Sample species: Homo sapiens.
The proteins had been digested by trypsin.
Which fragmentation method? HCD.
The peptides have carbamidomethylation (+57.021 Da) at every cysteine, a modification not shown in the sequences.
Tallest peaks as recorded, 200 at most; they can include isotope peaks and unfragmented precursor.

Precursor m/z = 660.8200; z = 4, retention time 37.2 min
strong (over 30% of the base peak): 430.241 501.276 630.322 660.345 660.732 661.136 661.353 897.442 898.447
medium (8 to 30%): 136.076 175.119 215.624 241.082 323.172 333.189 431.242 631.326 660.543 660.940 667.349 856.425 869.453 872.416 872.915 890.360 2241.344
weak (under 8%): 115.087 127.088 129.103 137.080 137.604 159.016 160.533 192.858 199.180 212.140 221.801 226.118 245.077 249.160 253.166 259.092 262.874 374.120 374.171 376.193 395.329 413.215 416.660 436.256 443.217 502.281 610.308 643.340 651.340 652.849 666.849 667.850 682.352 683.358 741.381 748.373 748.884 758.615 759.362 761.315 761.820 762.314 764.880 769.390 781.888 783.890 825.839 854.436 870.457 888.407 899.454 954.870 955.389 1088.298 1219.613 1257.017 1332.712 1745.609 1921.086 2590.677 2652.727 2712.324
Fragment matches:
| m/z | ion |
|---|---|
| 175.119 | y1 +R |
| 333.189 | y3 +GT |
| 430.241 | y4 +P |
| 215.624 | y4(2+) |
| 501.276 | y5 +A |
| 630.322 | y6 +E |
| 759.362 | y7 +E |
| 888.407 | y8 +E |
| 872.416 | y16(2+) |
| 682.352 | b6 |
| 769.390 | b7 +S |
| 897.442 | b8 +Q |
| 1219.613 | b11 +PPQ |
| 610.308 | b11(2+) |
| 666.849 | b12(2+) +L |
| 748.373 | b13(2+) +Y |
| 783.890 | b14(2+) +A |
| 413.215 | y4-17 |
| 253.166 | b2-17 |
| 127.088 | b2-17(2+) |
| 376.193 | b7-18(2+) |
| 869.453 | a8 |
| 226.118 | int QP |
| 241.082 | int EE-18 |
| 245.077 | int DE |
| 259.092 | int EE |
| 323.172 | int QPP |
| 374.120 | int DEE |
| 436.256 | int PPQL |
| 136.076 | imm Y |
| 137.080 | imm Y iso1 |
| 431.242 | y4 iso1 |
| 502.281 | y5 iso1 |
| 631.326 | y6 iso1 |
| 683.358 | b6 iso1 |
| 870.457 | a8 iso1 |
| 872.915 | y16(2+) iso1 |
| 898.447 | b8 iso1 |
| 899.454 | b8 iso2 |
Best hit: IRGPEESQPPQLYAADEEEAPGTR
Match probability: 99%
Calculated monoisotopic mass: 2639.2463 Da
Precursor mass error: +1.7 ppm
Share of listed intensity explained: 54%
Bond coverage: 14 of 23
Protein match: Exosome complex component MTR3 (EXOSC6, Q5RKV6)
Protein's organism: Homo sapiens
Neutral mass: 2639.251 Da